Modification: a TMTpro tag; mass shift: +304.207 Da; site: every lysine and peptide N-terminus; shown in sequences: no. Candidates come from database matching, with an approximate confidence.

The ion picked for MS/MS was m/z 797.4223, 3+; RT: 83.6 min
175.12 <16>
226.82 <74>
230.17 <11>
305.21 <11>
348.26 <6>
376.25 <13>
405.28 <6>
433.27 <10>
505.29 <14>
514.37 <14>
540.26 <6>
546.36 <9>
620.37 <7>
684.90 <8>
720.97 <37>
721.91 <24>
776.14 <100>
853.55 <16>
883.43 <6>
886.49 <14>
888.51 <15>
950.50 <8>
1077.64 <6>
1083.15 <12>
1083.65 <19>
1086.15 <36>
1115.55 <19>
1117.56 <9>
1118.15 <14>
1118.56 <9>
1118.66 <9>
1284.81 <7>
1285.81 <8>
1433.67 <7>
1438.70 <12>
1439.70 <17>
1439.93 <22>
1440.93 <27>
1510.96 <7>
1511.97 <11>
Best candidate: LKEEMHMLTEYMAR (prob. 0.90)
Elemental formula: C92[13C]14H174N22[15N]4O29S3
Calculated mass: 2389.2453 Da
Precursor error: -0.1 ppm
Matched intensity: 7%
Bond coverage: 4 of 13
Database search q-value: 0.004
Organism: Bdellovibrio bacteriovorus
Measured neutral mass: 2389.245 Da
Order not shown by the fragments: L1-M5, H6-M7, L8-E10, Y11-A13
Interpreted peaks: 175.12 = y1, 305.21 = tag ion, 620.37 = b5++, 540.26 = y4, 883.43 = y7
Apparently also in the isolation window: AEM[+15.9949]NIAPGKPLELLLR, 3+, precursor 797.14. Ions: 505.29 = b2, 514.37 = y4, 853.55 = y7, 950.50 = b6, 1439.93 = y10, 1510.96 = y11

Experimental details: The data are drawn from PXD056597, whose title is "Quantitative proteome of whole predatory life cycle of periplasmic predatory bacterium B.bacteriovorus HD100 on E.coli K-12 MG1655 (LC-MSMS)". The sample was sourced from Bdellovibrio bacteriovorus HD100. Conditions of this sample: strain: HD100 and K-12 MG1655; material: cell pellet; genotype: wild type; medium: Ca/HEPES buffer. Digestion: trypsin. Mass spectrometer: Orbitrap Fusion Lumos.